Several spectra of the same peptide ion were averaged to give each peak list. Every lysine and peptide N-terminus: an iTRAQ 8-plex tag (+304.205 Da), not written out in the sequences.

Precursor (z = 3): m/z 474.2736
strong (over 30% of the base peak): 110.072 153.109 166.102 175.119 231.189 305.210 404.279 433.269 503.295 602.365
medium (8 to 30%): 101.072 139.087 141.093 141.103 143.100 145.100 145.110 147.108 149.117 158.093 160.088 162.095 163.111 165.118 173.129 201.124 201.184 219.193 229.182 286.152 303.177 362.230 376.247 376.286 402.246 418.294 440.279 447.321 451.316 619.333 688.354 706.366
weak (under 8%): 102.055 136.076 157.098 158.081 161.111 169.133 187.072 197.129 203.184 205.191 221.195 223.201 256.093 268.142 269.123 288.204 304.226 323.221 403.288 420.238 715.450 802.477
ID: QADSLVTVQR
Assignment confidence: 0.99
Modifications: only the fixed ones
Molecular formula: C53[13C]7H105N18[15N]O20
Backbone bonds with an ion: 8 of 9
Source protein: Multidrug resistance protein MdtE (mdtE, P37636)
Species: Escherichia coli
Residues whose order the peaks leave open: A2-D3
Assigned peaks: imm Q = 101.072, y1-NH3 = 158.093, y1 = 175.119, y2-NH3 = 286.152, y2 = 303.177, intact tag = 305.210, y3 = 402.246, b1 = 433.269, y4 = 503.295, y5 = 602.365, b3 = 619.333, b4-H2O = 688.354, b4 = 706.366, y6 = 715.450, y7 = 802.477

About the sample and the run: The material is from Escherichia coli. Dissociation method: HCD.